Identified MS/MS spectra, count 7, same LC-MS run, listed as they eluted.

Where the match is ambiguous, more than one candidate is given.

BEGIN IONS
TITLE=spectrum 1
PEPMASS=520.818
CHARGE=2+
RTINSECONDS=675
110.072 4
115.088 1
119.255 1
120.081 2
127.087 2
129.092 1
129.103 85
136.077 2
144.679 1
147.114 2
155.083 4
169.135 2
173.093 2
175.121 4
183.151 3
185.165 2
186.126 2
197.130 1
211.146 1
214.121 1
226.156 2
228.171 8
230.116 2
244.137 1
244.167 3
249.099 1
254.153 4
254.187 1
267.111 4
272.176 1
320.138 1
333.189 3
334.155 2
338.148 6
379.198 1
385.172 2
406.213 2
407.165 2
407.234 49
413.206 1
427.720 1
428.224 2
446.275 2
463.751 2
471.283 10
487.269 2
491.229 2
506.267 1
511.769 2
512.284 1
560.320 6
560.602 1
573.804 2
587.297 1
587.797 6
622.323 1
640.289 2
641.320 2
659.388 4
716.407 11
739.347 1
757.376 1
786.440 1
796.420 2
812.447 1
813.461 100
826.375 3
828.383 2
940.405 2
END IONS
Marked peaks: y1+ +R at 175.121, y3+ +GT at 333.189, y4+ +L at 446.275, y5+ +N at 560.320, y6+ +V at 659.388, y7+ +G at 716.407, y8+ +P at 813.461, y8++ at 407.234, y9++ +K at 471.283, b2+ +VK at 228.171, b2-NH3+ at 211.146, internal PG-CO at 127.087, internal PG at 155.083, internal VN-CO at 186.126, internal VN at 214.121, internal KP at 226.156, internal PGV at 254.153
Sequences that fit:
1. VKPGVNLGTR	0.99
Modifications: none
Share of listed intensity explained: 54%
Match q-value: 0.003

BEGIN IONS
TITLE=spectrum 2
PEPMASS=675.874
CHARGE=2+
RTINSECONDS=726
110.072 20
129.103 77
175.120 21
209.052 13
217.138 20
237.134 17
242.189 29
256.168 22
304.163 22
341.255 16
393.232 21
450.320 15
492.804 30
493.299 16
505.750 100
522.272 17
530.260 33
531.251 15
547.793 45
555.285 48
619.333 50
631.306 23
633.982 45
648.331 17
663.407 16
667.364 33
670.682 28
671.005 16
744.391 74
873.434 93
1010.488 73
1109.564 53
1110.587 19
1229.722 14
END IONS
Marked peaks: y1+ +R at 175.120, y2+ +E at 304.163, y4+ +PE at 530.260, y5+ +T at 631.306, y6+ +L at 744.391, y7+ +E at 873.434, y8+ +H at 1010.488, y8++ at 505.750, y9+ +V at 1109.564, y9++ at 555.285, y10++ +K at 619.333, b2+ +IK at 242.189, b3+ +V at 341.255, p-NH3++ at 667.364, internal VH at 237.134, immonium H at 110.072
Sequences that fit:
1. IKVHELTPEER	0.99
Modifications: none
Share of listed intensity explained: 61%
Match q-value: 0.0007

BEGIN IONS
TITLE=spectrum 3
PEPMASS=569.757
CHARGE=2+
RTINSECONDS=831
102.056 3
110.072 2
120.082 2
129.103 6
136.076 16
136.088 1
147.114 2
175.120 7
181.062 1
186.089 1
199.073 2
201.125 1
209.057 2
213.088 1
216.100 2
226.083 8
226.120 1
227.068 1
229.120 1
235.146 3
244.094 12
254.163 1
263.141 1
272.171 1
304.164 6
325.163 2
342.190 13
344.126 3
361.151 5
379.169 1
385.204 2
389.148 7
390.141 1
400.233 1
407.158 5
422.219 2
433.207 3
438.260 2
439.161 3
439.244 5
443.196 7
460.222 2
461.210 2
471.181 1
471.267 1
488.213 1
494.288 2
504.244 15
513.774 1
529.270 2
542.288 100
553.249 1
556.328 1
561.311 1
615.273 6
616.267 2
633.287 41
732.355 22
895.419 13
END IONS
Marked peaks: y1+ +R at 175.120, y2+ +E at 304.164, y3+ +E at 433.207, y4+ +A at 504.244, y5+ +E at 633.287, y6+ +V at 732.355, y7+ +Y at 895.419, b2+ +EN at 244.094, b3+ +Y at 407.158, y5-H2O+ at 615.273, b2-H2O+ at 226.083, b2-NH3+ at 227.068, b3-H2O+ at 389.148, b4-H2O+ at 488.213, a1+ at 102.056, a2+ at 216.100, internal VE-CO at 201.125, internal VE at 229.120, internal YV-CO at 235.146, internal YV at 263.141, immonium Y at 136.076
Sequences that fit:
1. ENYVEAEER	0.99
Modifications: none
Share of listed intensity explained: 48%
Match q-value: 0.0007

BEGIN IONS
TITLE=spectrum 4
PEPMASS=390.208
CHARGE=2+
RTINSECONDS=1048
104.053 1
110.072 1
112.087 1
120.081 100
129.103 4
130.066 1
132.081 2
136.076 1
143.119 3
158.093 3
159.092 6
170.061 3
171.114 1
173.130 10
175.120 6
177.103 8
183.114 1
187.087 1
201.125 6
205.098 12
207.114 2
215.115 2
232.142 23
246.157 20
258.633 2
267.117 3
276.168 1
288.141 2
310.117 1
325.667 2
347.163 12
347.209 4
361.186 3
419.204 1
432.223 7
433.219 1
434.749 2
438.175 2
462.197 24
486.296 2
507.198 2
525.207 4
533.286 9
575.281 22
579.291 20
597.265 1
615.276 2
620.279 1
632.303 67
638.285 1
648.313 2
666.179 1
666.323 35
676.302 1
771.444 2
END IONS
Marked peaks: y1+ +R at 175.120, y2+ +A at 246.157, y3+ +D at 361.186, y4+ +A at 432.223, y5+ +F at 579.291, y6+ +S at 666.323, b2+ +IS at 201.125, y1-NH3+ at 158.093, y6-H2O+ at 648.313, b2-H2O+ at 183.114, a2+ at 173.130, immonium R-NH3 at 112.087, immonium F at 120.081
Sequences that fit:
1. ISFADAR	0.99
Modifications: none
Share of listed intensity explained: 46%
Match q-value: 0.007

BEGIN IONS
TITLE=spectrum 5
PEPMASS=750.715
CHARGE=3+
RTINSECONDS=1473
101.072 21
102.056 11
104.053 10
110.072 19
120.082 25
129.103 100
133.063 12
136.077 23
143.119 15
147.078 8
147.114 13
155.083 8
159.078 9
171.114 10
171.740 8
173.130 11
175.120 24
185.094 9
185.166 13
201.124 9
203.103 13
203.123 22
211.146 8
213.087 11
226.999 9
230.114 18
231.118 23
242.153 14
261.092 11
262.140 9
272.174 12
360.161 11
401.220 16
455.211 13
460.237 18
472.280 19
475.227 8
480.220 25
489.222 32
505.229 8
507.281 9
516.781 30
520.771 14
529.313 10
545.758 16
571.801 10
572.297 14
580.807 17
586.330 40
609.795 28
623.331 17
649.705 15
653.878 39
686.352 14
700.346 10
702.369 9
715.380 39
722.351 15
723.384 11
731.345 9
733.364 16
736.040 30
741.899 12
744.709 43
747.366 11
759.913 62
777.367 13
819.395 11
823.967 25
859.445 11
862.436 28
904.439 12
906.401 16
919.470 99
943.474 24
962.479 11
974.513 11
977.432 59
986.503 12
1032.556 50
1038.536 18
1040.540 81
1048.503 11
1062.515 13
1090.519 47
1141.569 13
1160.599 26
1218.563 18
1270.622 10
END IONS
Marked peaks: y1+ +R at 175.120, y3+ +PE at 401.220, y4+ +K at 529.313, y6+ +GE at 715.380, y7+ +F at 862.436, y8+ +G at 919.470, y8++ at 460.237, y9+ +L at 1032.556, y9++ at 516.781, y10+ +Q at 1160.599, y10++ at 580.807, b8+ at 906.401, b9+ +A at 977.432, b9++ at 489.222, b10+ +I at 1090.519, b10++ at 545.758, b11+ +Q at 1218.563, b11++ at 609.795, y10-H2O++ at 571.801, y10-NH3++ at 572.297, b9-H2O++ at 480.220, a2+ at 171.114, p-H2O+++ at 744.709, immonium Q at 101.072, immonium E at 102.056, immonium F at 120.082, immonium Y at 136.077
Sequences that fit:
1. TPERDGYSAIQLGFGEKPER	0.99
Modifications: none
Share of listed intensity explained: 42%
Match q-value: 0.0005

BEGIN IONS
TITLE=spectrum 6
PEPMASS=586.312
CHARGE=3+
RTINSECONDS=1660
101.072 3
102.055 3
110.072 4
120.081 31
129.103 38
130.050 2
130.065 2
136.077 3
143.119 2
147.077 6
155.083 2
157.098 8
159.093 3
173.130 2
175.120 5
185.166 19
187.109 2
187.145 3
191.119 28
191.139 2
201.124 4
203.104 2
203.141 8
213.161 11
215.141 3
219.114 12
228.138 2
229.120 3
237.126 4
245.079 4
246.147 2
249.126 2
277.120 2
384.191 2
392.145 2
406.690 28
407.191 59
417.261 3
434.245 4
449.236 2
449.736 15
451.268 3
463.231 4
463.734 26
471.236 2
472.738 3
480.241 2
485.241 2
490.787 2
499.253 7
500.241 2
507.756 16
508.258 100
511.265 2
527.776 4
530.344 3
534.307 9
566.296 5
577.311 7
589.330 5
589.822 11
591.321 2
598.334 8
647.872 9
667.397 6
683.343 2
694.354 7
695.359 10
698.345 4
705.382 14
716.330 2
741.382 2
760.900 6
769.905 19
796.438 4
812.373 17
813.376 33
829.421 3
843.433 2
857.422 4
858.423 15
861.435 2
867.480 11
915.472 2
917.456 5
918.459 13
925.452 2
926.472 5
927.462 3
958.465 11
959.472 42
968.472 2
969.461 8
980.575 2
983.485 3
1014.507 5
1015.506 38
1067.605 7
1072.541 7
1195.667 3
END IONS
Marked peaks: y1+ +R at 175.120, y3+ +KN at 417.261, y4+ +L at 530.344, y5+ +H at 667.397, y6+ +E at 796.438, y7+ +A at 867.480, y7++ at 434.245, y8+ +I at 980.575, y8++ at 490.787, y9+ +S at 1067.605, y9++ at 534.307, y10+ +Q at 1195.667, y10++ at 598.334, y11++ +V at 647.872, y12++ +D at 705.382, y13++ +E at 769.905, y14++ +F at 843.433, b2+ +AF at 219.114, y10-H2O++ at 589.330, y10-NH3++ at 589.822, y13-H2O++ at 760.900, a2+ at 191.119, internal FED at 392.145, immonium Q at 101.072, immonium E at 102.055, immonium H at 110.072, immonium F at 120.081
Sequences that fit:
1. AFEDVQSIAEHLKNR	0.90
Modifications: none
Share of listed intensity explained: 24%
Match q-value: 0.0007

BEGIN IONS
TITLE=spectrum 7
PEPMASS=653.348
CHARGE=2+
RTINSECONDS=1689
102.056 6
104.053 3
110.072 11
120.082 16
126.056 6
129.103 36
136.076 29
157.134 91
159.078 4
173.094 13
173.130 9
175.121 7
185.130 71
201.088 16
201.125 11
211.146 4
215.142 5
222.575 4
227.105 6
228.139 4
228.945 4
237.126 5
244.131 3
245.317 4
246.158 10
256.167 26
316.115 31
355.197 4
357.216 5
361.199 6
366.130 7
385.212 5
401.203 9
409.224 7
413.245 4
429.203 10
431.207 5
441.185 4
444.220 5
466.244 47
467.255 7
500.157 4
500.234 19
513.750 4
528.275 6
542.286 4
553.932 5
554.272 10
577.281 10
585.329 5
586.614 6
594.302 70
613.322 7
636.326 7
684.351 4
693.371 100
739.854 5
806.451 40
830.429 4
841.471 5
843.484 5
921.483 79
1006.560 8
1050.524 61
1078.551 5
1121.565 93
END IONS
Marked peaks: y1+ +R at 175.121, y2+ +A at 246.158, y3+ +Y at 409.224, y4+ +G at 466.244, y5+ +Q at 594.302, y6+ +V at 693.371, y7+ +I at 806.451, y8+ +D at 921.483, y9+ +E at 1050.524, y10+ +A at 1121.565, b2+ +AL at 185.130, b3+ +A at 256.167, b4+ +E at 385.212, b5+ +D at 500.234, b6+ +I at 613.322, y5-NH3+ at 577.281, a2+ at 157.134, a4+ at 357.216, a6+ at 585.329, internal AE-CO at 173.094, internal AE at 201.088, internal AED at 316.115, internal LAED at 429.203, immonium E at 102.056, immonium Y at 136.076
Sequences that fit:
1. ALAEDIVQGYAR	0.99
Modifications: none
Share of listed intensity explained: 76%
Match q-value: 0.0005

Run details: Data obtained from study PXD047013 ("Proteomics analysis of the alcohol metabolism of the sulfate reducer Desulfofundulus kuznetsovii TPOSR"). Sample organism: Desulfofundulus sp. TPOSR. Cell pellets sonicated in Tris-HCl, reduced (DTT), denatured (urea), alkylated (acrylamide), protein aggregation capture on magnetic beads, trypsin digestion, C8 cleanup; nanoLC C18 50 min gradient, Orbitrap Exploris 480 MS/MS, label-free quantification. Digestion of the proteins employed trypsin. These are HCD spectra acquired on Orbitrap Exploris 480.